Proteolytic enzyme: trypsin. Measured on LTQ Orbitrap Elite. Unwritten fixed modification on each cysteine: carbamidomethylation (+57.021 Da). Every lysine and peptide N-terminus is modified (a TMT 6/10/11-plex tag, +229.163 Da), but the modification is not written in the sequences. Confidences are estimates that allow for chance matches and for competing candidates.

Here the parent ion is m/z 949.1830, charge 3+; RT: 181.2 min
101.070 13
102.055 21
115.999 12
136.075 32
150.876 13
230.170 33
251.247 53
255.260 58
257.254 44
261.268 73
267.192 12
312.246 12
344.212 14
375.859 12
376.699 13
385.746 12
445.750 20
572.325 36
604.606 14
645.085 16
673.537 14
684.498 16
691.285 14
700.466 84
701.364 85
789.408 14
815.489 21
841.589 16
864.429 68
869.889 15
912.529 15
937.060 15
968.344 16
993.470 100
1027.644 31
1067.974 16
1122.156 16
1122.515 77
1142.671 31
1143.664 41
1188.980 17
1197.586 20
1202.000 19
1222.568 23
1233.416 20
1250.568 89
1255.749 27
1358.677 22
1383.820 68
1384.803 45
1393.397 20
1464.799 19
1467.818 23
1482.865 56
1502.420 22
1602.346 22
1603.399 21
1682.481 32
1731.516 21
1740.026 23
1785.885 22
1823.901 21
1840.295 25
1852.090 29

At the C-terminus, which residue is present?
Arginine, symbol R.

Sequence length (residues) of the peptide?
Length: 20 residues.

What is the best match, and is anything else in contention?
1. NIDEYEEQLVQLDLVDAKPR, firm

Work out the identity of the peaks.
700.47 = y4+ | 815.49 = y5+ | 1027.64 = y7+ | 1142.67 = y8+ | 1255.75 = y9+ | 1383.82 = y10+ | 1482.87 = y11+ | 344.21 = b1+ | 572.33 = b3+ | 701.36 = b4+ | 864.43 = b5+ | 993.47 = b6+ | 1122.52 = b7+ | 1250.57 = b8+ | 1222.57 = a8+ | 101.07 = immonium Q | 102.06 = immonium E | 136.08 = immonium Y | 230.17 = tag ion | 1143.66 = y8+ isotope

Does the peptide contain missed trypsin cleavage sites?
It has none.

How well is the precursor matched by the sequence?
Error in ppm: -0.1 (calculated m/z 949.1831).